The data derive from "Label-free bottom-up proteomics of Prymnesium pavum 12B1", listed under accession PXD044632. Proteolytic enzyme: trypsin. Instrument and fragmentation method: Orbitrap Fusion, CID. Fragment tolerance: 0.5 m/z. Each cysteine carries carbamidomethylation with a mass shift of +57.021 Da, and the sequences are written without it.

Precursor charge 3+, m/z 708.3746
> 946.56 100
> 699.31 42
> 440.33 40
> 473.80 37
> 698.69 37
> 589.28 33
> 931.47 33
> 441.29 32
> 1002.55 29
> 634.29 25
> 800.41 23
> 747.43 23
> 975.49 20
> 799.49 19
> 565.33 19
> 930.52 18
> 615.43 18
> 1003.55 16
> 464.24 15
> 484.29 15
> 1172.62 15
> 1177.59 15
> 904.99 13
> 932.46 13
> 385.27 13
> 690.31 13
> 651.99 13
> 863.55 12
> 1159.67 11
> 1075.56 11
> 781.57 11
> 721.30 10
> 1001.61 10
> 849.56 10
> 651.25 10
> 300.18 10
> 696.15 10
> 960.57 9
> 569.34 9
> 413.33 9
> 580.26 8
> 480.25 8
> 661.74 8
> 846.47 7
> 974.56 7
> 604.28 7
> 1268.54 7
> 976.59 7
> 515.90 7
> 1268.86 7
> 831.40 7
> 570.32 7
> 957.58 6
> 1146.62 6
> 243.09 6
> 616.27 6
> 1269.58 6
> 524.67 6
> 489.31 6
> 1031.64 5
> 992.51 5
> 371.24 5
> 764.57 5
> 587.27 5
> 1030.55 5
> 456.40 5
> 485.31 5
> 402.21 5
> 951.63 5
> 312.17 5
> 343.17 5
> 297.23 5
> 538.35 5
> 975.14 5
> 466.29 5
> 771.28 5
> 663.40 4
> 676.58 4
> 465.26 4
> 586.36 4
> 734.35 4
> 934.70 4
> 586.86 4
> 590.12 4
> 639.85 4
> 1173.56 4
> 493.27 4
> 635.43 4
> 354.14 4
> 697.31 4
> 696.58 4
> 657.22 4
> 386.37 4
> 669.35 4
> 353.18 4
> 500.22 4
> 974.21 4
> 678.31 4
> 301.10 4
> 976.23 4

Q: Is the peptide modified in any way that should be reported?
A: The answer is no.

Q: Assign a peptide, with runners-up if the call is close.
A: EGKPPLVQQAEPGNIYNIR
Conf.: 0.99

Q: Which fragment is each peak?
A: 402.21 is y3, 565.33 is y4, 678.31 is y5, 946.56 is y8, 473.80 is y8^2, 1075.56 is y9, 538.35 is y9^2, 1146.62 is y10, 904.99 is y16^2, 721.30 is b7, 489.31 is b9^2, 1177.59 is b11, 589.28 is b11^2, 975.49 is b18^2, 385.27 is y3-NH3, 297.23 is b3-H2O, 480.25 is b9-H2O^2, 1159.67 is b11-H2O, 849.56 is y7 or b8, 386.37 is y3-NH3 iso1

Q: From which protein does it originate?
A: NADH dehydrogenase [ubiquinone] 1 alpha subcomplex subunit 7 (AB1Y20_020579, A0AB34JUZ7), residues 46 to 64.

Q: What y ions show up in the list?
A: y3, y4, y5, y8, y9, y10 and y16.

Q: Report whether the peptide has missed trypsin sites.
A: None were missed.

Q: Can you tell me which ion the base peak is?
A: m/z 946.56 is assigned as y8, that is, the last 8 residues (PGNIYNIR), charge 1+.